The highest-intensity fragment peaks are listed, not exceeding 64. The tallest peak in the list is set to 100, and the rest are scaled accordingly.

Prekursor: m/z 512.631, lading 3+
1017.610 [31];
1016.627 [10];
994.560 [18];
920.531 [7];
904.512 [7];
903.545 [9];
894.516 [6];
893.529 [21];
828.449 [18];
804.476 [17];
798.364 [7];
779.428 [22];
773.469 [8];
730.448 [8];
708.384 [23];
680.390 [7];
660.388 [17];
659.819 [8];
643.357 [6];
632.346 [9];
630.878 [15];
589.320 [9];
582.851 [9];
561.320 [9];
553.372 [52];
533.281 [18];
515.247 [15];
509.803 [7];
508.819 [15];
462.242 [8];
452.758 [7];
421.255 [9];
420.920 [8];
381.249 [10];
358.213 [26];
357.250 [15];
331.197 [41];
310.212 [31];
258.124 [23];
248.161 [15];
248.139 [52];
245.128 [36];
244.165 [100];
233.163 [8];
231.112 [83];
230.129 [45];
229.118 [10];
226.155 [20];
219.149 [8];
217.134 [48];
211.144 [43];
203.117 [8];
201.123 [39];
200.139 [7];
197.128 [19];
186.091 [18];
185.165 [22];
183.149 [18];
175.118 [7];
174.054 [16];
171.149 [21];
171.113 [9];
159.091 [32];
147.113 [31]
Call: QFPFLVNHPVLPK
Conf.: confident, 99%
Modified residues: none | Elemental formula: C76H114N18O16 | Intensity explained: 36% | Bonds covered: 8 of 12 | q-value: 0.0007 | Order not fixed by the main ion series: Q1-F2, P3-F4, N7-H8, P9-V10
Ion assignments: 147.113 (y1), 244.165 (y2), 357.250 (y3), 553.372 (y5), 804.476 (y7), 903.545 (y8), 1016.627 (y9), 508.819 (y9^2), 630.878 (y11^2), 420.920 (y11^3), 226.155 (y2-H2O), 258.124 (b2-H2O), 828.449 (b7-H2O), 248.139 (a2), 310.212 (int PVL), 358.213 (int PFL), 708.384 (int PFLVNH), 421.255 (y11^3 M+1)

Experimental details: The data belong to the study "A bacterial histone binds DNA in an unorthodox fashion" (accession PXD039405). The sample: organism: Bdellovibrio bacteriovorus; material: cells; extract: whole cell extract; method: Q Exactive, HCD, 120 min gradient. Protease used: trypsin. Note that fragmentation was by HCD.